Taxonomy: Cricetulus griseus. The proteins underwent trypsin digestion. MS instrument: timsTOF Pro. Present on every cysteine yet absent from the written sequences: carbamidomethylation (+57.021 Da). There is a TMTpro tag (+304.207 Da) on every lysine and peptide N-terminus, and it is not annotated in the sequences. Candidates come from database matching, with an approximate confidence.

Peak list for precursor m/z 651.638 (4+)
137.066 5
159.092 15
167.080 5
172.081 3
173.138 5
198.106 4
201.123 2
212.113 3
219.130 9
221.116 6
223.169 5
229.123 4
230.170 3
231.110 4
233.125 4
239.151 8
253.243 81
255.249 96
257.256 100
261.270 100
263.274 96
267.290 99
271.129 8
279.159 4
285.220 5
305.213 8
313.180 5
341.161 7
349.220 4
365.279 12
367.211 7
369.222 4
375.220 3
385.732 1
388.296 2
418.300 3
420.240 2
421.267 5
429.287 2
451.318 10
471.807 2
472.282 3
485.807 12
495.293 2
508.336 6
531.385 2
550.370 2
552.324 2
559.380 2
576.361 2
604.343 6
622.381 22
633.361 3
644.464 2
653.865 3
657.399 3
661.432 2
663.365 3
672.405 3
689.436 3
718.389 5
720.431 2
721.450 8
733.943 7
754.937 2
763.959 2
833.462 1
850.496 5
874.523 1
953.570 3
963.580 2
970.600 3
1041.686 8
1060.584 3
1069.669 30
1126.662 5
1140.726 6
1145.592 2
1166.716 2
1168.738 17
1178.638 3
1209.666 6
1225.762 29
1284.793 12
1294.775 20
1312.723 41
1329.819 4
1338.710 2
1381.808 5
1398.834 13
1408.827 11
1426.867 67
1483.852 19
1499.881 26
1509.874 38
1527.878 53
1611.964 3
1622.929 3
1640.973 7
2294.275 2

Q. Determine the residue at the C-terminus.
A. K, lysine.

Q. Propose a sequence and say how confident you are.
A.
1. DRLPLAVVGSNTIIEVNGK (confidence 0.99)

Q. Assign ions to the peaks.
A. y1 451.318; y2 508.336; y3 622.381; y4 721.450; y5 850.496; y6 963.580; b1 420.240; b3 689.436; b6 970.600; b6++ 485.807; b7 1069.669; b8 1168.738; b9 1225.762; b12 1527.878; b13 1640.973; y5-NH3 833.462; b3-NH3 672.405; b6-NH3 953.570; b8-NH3++ 576.361; b10-H2O 1294.775; b11-H2O 1408.827; b12-H2O 1509.874; b13-H2O 1622.929; a3 661.432; a12 1499.881; tag ion 305.213